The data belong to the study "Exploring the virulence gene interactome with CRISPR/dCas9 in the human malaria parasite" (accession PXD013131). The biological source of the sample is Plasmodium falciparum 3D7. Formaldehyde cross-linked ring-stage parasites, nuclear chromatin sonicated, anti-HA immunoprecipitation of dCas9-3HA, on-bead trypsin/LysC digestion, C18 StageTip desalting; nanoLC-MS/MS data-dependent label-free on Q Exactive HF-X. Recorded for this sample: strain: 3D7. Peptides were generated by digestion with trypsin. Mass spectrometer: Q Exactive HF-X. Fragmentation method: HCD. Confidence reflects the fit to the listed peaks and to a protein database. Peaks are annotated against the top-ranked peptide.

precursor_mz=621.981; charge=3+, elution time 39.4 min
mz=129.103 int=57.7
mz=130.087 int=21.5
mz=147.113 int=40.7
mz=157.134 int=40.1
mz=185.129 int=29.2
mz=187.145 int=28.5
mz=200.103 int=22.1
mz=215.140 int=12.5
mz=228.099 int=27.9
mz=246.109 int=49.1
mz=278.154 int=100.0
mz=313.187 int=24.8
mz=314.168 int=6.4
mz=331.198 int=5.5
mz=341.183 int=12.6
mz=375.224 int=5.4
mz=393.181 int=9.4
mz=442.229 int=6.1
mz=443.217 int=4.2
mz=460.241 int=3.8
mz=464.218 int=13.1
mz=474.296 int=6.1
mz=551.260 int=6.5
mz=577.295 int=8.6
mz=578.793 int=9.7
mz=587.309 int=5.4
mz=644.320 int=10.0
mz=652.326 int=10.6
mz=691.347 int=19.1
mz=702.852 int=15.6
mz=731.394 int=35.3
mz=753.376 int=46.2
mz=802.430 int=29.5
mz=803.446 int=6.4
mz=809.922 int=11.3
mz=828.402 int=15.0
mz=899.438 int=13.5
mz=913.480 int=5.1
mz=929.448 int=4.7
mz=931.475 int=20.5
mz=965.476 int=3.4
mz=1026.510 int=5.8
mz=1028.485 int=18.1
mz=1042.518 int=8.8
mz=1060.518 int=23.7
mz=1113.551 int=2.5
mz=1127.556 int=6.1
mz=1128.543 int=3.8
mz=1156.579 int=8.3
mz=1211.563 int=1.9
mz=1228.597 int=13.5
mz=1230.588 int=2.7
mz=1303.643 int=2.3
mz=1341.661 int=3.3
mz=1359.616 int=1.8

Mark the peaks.
y1-H2O (129.103), y1-NH3 (130.087), y1 (147.113), internal IA-CO (157.134), internal IA (185.129), internal TI-CO (187.145), internal TI (215.140), b3-H2O (228.099), b3 (246.109), y2 (278.154), b4-H2O (341.183), y3 (393.181), b5-H2O (442.229), b5 (460.241), y4 (464.218), y10++ (578.793), b12++ (644.320), y11++ (652.326), y6 (691.347), y12++ (702.852), y13++ (753.376), y14++ (809.922), y7 (828.402), y8 (899.438), y9 (1028.485), y10 (1156.579), y11 (1303.643)

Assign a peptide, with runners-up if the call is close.
1) SGTITTFKEAHNIADMK, very high

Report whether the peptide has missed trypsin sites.
The count is 1, after K8.

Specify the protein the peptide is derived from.
Elongation factor 2 (PF3D7_1451100, Q8IKW5), residues 456 to 472.

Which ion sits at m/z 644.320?
m/z 644.320, ion b12++, the first 12 residues (SGTITTFKEAHN), charge 2+.